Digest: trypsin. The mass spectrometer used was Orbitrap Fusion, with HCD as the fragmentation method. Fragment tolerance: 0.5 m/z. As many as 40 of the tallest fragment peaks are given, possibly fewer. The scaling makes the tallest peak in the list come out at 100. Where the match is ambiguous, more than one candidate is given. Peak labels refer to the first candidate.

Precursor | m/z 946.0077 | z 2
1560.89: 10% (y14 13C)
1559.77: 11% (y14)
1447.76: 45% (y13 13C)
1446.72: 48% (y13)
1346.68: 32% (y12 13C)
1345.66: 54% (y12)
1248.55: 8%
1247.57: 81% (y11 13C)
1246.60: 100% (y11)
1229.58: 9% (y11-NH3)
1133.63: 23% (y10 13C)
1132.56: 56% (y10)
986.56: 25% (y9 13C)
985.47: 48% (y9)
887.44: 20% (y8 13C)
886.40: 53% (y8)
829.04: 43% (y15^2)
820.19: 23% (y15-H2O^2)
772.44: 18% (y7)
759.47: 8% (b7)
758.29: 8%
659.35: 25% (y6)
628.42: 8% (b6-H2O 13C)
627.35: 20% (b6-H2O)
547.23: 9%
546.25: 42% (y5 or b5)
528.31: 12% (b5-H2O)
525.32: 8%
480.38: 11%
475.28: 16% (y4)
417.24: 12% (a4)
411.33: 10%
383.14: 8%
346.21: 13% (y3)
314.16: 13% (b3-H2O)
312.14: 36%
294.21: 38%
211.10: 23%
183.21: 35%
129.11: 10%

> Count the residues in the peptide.
17 residues in total.

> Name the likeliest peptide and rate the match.
1. FSPLTVNFVNLLAENGR - firm

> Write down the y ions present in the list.
y3, y4, y6, y7, y8, y9, y10, y11, y12, y13, y14 and y15.

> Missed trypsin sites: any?
The peptide contains none.

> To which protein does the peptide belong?
ATP synthase peripheral stalk subunit OSCP, mitochondrial (LOC414601, Q6NTS9), residues 115 to 131 (not unique: other genes encoding it, 1).

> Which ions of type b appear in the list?
b7.